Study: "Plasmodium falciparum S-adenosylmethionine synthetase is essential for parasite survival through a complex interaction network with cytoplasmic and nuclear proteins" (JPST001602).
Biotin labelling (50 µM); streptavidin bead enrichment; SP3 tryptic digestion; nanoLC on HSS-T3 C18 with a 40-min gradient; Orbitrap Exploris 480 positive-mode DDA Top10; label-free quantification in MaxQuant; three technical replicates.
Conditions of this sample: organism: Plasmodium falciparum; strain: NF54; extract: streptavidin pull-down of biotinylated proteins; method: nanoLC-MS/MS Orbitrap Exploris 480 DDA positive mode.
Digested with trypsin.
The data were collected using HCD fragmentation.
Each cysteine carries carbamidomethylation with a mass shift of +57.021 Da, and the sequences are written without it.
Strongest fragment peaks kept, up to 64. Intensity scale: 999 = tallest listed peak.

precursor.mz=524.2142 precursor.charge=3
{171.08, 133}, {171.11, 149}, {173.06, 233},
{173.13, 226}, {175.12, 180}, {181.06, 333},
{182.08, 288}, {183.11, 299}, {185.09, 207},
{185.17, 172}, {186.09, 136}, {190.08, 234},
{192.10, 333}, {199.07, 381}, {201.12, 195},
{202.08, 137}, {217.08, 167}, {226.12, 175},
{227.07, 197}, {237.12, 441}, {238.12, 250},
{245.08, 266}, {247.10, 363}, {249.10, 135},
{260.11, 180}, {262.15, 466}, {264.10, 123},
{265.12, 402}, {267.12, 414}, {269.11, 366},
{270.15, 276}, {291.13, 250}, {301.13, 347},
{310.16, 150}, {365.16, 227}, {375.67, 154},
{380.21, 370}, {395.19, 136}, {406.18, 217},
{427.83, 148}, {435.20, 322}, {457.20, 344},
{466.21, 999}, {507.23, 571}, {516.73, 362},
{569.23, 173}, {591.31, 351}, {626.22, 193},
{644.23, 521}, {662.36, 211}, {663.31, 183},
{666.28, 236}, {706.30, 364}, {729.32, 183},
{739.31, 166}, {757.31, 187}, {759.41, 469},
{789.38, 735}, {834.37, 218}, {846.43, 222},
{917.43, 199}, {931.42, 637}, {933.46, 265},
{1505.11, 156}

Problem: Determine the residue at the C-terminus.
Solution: Tyrosine, i.e. Y.

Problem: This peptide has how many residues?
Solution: Number of residues: 12.

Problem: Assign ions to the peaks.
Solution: 182.08 = y1, 217.08 = a2, 227.07 = b2-H2O, 245.08 = b2, 269.11 = y2, 406.18 = y3, 457.20 = y7-H2O++, 466.21 = y7++, 516.73 = y8++, 569.23 = y4, 706.30 = y5, 834.37 = y6, 931.42 = y7

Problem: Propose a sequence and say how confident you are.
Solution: EDMYTPQHYHSY (confident, 99%)

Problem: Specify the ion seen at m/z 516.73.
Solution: It is y8++ at m/z 516.73: the last 8 residues (TPQHYHSY), charge 2+.

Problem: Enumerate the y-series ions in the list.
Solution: y1, y2, y3, y4, y5, y6, y7 and y8.

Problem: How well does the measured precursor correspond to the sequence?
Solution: Calculation gives m/z 524.2138, hence an error of +0.8 ppm.